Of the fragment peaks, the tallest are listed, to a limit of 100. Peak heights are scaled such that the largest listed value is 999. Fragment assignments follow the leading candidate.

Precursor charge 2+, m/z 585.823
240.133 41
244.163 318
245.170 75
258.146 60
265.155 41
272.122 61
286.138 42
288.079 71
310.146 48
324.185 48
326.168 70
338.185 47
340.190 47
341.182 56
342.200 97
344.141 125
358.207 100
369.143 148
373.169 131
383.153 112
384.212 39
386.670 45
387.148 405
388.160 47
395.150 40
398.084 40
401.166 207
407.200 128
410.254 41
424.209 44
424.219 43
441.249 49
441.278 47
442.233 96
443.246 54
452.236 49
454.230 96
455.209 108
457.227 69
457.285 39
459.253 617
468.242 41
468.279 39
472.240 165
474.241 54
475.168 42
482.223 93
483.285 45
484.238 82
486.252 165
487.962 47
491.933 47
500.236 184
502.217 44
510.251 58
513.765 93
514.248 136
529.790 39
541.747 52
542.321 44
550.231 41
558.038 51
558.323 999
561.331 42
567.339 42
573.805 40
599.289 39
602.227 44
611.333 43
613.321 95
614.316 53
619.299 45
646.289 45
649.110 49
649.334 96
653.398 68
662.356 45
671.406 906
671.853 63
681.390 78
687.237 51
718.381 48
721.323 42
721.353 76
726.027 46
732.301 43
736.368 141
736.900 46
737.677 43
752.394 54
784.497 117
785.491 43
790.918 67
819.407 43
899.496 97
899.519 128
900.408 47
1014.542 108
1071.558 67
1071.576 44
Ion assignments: y2 +PK (244.163), y3 +N (358.207), y4 +T (459.253), y5 +V (558.323), y6 +L (671.406), y7 +L (784.497), y8 +D (899.519), y9 +D (1014.542), y10 +G (1071.576), b3 +VGD (272.122), b4 +D (387.148), b5 +L (500.236), b6 +L (613.321), y3-NH3 (341.182), y4-H2O (441.249), y4-NH3 (442.233), y6-H2O (653.398), b4-H2O (369.143), b5-H2O (482.223), a5 (472.240), GDD internal (288.079), DLL internal (342.200), GDDL internal (401.166), DDLL internal (457.227)
Ranked matches:
* VGDDLLVTNPK (99%)
Modifications: none | Formula: C51H87N13O18 | Theoretical neutral mass: 1169.6292 Da | Intensity explained: 53% | Bond coverage: 9 of 10 | Order taken from the database: P10-K11

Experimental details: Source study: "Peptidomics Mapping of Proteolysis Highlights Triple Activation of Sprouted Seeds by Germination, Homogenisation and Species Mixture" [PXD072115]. The study examines how germination, homogenisation of sprouts and co-incubation of homogenates from different species enhance proteolysis of seed proteins. Peptides released from chickpea, lentil, mung bean and broccoli were profiled in soaked seeds, sprouted seeds, and homogenised sprouts incubated alone or mixed with other species. Instrument: timsTOF Pro.